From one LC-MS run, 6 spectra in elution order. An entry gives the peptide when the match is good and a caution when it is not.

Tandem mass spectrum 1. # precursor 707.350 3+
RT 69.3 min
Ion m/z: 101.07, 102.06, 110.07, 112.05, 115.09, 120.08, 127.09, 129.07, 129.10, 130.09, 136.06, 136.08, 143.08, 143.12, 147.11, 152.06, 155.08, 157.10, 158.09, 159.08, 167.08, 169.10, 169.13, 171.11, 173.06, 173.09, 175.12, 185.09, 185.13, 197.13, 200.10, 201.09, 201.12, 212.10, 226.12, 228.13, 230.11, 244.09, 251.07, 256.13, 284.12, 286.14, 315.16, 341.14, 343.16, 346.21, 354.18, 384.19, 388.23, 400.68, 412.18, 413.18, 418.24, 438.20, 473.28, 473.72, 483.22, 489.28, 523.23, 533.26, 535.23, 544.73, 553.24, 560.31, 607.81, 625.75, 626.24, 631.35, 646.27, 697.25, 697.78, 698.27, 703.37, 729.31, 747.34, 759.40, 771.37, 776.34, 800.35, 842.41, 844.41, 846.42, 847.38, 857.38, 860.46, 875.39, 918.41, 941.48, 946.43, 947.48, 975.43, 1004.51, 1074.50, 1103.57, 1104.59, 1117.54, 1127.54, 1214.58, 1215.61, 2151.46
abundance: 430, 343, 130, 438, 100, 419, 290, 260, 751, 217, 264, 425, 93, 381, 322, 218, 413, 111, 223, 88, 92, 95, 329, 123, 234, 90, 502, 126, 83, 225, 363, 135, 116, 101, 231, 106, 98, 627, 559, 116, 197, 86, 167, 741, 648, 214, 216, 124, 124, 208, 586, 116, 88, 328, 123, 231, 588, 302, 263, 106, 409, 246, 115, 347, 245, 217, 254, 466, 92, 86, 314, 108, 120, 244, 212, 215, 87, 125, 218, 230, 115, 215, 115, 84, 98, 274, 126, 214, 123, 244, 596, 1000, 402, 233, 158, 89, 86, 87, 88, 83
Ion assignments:
mz,ion
101.07,Q immonium
102.06,E immonium
127.09,a2
136.08,Y immonium
155.08,b2
158.09,y1-NH3
175.12,y1
200.10,GAA internal
212.10,TAG-H2O internal
228.13,AVG internal
230.11,TAG internal
244.09,GEG internal
256.13,a3
284.12,b3
315.16,AVGS internal
341.14,b4
384.19,a5
388.23,y4
412.18,b5
483.22,b6
489.28,y5
560.31,y6
631.35,y7
646.27,b7
729.31,b8-H2O
747.34,b8
759.40,y8
800.35,b9-H2O
846.42,y19-NH3++
857.38,b10-H2O
860.46,y9
875.39,b10
946.43,b11
947.48,y10
1004.51,y11
1103.57,y12
Suggested sequence: [+26.0157]-AGEGAAYTAGAAVGSTQAATGGVR, very likely, 90%
Monoisotopic mass: 2119.0294 Da

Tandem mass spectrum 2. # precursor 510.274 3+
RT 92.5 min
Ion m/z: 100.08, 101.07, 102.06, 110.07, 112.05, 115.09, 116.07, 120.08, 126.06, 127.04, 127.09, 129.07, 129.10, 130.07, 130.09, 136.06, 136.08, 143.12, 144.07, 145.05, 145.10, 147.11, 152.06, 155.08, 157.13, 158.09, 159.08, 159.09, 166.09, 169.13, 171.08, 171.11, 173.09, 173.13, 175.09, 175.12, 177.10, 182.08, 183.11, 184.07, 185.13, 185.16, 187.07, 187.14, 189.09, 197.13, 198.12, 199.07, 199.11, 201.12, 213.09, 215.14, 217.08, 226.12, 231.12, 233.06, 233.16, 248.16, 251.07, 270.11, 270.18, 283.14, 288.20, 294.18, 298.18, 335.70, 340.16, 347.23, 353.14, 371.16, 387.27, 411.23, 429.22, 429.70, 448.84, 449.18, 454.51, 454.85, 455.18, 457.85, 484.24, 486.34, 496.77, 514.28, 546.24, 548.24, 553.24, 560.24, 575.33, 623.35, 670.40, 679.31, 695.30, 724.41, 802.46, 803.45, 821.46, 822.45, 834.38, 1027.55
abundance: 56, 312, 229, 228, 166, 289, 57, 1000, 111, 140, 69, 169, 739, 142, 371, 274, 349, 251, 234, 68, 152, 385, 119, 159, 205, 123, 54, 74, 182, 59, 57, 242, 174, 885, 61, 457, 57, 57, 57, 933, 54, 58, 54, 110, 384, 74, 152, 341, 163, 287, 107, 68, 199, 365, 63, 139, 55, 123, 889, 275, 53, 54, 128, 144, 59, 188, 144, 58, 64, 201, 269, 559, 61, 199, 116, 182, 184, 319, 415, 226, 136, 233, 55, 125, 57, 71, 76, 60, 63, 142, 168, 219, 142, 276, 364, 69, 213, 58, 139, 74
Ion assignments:
mz,ion
101.07,Q immonium
158.09,y1-NH3
159.09,W immonium
175.12,y1
189.09,a2
199.07,b2-H2O
217.08,b2
270.11,b3-H2O
288.20,y2
371.16,b4-H2O
387.27,y3
484.24,b5-H2O
486.34,y4
514.28,y9++
802.46,y7
1027.55,y9
Suggested sequence: DTATLPQGGW[+15.9949]VVIR, likely, 70% / something else, long shot, 30%

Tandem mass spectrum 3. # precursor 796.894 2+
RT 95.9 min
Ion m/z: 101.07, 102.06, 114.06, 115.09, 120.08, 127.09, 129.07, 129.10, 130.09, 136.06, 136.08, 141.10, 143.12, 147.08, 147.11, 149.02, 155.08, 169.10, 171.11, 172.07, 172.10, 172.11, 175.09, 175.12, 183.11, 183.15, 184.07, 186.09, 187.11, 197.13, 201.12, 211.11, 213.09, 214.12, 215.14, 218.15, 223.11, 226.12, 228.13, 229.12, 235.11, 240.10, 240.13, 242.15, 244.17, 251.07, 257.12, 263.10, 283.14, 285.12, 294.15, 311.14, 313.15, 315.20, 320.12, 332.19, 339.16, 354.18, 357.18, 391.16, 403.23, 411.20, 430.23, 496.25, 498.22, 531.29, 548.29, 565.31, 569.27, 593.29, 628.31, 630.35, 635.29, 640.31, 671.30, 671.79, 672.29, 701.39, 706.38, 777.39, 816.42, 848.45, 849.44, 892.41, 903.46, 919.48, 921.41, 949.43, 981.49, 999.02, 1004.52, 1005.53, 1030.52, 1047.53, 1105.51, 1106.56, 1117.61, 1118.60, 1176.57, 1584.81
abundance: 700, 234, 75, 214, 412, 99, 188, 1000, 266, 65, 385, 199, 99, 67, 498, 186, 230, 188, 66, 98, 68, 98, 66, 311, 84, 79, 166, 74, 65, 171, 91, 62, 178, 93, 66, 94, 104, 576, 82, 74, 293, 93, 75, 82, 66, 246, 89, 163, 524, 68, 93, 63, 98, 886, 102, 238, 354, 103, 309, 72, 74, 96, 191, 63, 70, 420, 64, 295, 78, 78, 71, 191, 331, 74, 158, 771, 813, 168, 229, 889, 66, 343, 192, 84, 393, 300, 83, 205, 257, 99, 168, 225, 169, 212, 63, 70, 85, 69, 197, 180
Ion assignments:
mz,ion
101.07,Q immonium
120.08,F immonium
129.10,y1-H2O
130.09,y1-NH3
136.08,Y immonium
147.11,y1
201.12,y2-NH3
214.12,AAA internal
218.15,y2
235.11,a2
263.10,b2
283.14,GPQ internal
315.20,y3
320.12,b3
354.18,PQQ internal
411.20,GPQQ internal
430.23,y4
496.25,PQQAA internal
593.29,y5
628.31,y12-NH3++
706.38,y6
848.45,y8
919.48,y9
1030.52,y10-NH3
Suggested sequence: DFGPQQAAALYDPAK as its M+1 isotope, near certain, 99%
Monoisotopic mass: 1590.7678 Da

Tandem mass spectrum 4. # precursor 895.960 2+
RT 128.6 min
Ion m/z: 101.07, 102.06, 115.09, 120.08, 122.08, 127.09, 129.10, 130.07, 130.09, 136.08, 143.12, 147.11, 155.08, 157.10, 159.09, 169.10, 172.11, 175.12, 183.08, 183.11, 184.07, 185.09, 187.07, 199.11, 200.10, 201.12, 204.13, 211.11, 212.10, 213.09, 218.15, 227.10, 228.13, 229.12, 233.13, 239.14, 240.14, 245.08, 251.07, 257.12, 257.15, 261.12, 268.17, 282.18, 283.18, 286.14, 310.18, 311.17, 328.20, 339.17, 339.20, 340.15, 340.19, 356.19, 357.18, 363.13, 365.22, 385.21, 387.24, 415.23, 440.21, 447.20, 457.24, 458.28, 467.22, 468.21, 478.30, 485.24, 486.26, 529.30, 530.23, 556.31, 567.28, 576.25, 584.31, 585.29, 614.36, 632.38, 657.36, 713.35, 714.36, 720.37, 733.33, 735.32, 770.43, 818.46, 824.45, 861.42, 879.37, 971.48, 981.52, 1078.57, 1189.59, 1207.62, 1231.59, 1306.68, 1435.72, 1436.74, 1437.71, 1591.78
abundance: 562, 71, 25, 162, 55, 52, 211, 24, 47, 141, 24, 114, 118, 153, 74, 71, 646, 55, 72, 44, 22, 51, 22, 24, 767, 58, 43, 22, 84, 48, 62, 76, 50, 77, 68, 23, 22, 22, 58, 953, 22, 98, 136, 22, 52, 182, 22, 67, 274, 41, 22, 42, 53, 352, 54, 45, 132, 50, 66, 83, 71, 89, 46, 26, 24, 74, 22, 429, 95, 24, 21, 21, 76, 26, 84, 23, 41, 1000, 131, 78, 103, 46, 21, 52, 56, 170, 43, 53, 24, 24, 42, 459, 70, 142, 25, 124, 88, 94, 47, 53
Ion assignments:
mz,ion
101.07,a1
102.06,E immonium
120.08,F immonium
127.09,PG-CO internal
129.10,y1-H2O
130.09,y1-NH3
136.08,Y immonium
147.11,y1
155.08,PG internal
157.10,GV internal
159.09,W immonium
172.11,a2
199.11,EP-CO internal
200.10,b2
201.12,y2-NH3
211.11,VE-H2O internal
218.15,y2
227.10,EP internal
228.13,AGV internal
229.12,VE internal
233.13,PY-CO internal
257.12,b3
261.12,PY internal
268.17,PGL internal
286.14,GVE internal
328.20,a4
356.19,b4
357.18,AGVE internal
365.22,y3
385.21,GVEV internal
415.23,PGLF internal
447.20,PYW internal
457.24,a5
467.22,b5-H2O
478.30,y4
485.24,b5
556.31,a6
584.31,b6
632.38,y6
713.35,b7
714.36,PYWPGL internal
818.46,y7
981.52,y8
1078.57,y9
1207.62,y10
1306.68,y11
1435.72,y12
Suggested sequence: [+57.0215]-AAGVEVEPYWPGLFAK, likely, 65% / something else, long shot, 35%

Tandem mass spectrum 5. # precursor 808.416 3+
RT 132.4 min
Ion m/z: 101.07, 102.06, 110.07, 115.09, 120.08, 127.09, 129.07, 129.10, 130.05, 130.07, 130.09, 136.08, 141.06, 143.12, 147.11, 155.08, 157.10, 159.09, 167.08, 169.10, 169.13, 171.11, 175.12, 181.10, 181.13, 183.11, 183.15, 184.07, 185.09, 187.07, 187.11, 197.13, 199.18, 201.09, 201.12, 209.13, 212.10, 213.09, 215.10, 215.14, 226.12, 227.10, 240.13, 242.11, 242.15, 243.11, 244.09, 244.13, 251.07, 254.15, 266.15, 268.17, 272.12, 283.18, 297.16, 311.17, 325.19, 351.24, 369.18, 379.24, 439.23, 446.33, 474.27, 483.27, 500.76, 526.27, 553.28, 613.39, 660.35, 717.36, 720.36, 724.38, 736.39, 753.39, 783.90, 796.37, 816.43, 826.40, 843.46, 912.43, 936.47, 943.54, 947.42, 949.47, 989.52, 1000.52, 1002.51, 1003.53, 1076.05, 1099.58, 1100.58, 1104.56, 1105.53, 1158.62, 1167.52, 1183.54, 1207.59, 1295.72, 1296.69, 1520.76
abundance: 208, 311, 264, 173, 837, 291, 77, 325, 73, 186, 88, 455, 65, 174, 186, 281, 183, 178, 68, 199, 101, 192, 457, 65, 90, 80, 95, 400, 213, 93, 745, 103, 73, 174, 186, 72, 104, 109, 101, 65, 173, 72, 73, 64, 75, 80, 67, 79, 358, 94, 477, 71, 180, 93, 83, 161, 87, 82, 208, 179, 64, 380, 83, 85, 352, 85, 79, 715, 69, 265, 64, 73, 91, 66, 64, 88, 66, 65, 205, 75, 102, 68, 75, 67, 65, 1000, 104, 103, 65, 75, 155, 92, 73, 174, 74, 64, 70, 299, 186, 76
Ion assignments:
mz,ion
110.07,H immonium
136.08,Y immonium
159.09,W immonium
175.12,y1
181.10,y3++
187.11,a2
212.10,GPG internal
215.10,b2
244.13,a3
254.15,VGP internal
272.12,b3
311.17,VGPG internal
369.18,b4
474.27,y4
500.76,y9++
660.35,y5
717.36,y6
816.43,y7
989.52,y18-H2O++
1000.52,y9
1295.72,y12
Suggested sequence: DVGPGVYDVHSPVVPSVGWLADR as its M+2 isotope, near certain, 99%
Monoisotopic mass: 2420.2125 Da

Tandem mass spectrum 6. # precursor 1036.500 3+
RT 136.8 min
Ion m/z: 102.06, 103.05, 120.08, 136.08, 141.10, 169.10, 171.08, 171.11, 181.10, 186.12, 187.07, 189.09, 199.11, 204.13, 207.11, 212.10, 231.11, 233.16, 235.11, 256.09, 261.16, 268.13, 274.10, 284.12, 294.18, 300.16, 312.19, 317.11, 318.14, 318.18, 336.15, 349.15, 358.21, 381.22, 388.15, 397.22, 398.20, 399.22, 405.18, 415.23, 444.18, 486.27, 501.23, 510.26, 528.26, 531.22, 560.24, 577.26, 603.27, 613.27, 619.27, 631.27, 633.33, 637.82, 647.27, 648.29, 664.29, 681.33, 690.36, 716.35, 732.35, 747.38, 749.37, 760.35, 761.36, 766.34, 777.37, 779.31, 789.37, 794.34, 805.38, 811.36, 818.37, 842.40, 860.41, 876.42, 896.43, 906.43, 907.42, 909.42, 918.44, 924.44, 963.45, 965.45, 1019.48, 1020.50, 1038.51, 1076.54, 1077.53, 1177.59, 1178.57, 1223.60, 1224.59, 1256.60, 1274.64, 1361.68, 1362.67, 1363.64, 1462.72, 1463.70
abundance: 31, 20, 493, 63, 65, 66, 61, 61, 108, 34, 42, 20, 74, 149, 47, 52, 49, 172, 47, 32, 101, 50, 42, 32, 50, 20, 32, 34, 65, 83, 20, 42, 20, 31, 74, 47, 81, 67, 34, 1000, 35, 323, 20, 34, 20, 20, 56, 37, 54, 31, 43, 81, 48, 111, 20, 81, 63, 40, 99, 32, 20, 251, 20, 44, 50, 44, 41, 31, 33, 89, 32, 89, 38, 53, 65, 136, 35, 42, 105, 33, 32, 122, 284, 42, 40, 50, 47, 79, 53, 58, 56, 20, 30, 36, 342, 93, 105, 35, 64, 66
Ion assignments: -
Suggested sequence: not identified

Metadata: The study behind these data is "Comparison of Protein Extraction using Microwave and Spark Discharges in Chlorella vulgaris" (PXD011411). Species sampled: Chlorella vulgaris. The study compares protein extraction from the green alga Chlorella vulgaris by classical microwave treatment and by a self-developed spark discharge (plasma), and looks at protein modifications to judge which method is gentler. Proteins were recovered from the supernatant and the pellet, processed either directly after treatment or after 2 h incubation on ice. Pellets bead-homogenised in TRIS/NaCl/TCEP buffer with CHAPS rinse; acetone precipitation, TCEP reduction, iodoacetamide alkylation, trypsin digestion, C18 stage-tip desalting; nano-LC reversed-phase C18 245 min gradient on Q Exactive, DDA Top10 HCD, label-free. Peptides were produced with trypsin as the protease. Run on Q Exactive, fragmented with HCD.